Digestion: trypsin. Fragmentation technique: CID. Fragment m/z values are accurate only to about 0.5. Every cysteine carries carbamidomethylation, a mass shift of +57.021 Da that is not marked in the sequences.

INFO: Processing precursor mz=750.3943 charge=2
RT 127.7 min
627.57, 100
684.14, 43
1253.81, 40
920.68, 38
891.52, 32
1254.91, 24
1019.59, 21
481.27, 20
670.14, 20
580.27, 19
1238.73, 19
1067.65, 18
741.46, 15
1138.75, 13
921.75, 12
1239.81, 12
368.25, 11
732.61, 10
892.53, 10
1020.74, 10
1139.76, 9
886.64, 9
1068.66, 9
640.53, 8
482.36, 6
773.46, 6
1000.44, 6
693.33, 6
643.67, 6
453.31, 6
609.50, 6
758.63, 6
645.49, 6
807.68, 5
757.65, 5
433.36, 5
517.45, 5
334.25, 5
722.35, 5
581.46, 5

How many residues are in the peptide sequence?
Number of residues: 13.

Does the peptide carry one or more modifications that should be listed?
No, none to report.

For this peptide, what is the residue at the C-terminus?
D, aspartate.

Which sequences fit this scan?
1) GYFIKPTIFADLD, probability 0.99

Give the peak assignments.
433.36 = y4, 580.27 = y5 +F, 693.33 = y6 +I, 891.52 = y8 +PT, 1019.59 = y9 +K, 640.53 = y11++ +FI, 368.25 = b3 +GYF, 481.27 = b4 +I, 609.50 = b5 +K, 807.68 = b7 +PT, 920.68 = b8 +I, 1067.65 = b9 +F, 1138.75 = b10 +A, 1253.81 = b11 +D, 627.57 = b11++, 684.14 = b12++ +L, 453.31 = a4, 741.46 = precursor-H2O++, 482.36 = b4 13C, 892.53 = y8 13C, 921.75 = b8 13C, 1020.74 = y9 13C, 1068.66 = b9 13C, 1139.76 = b10 13C, 1254.91 = b11 13C

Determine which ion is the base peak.
m/z 627.57 represents b11++, namely the first 11 residues (GYFIKPTIFAD), charge 2+.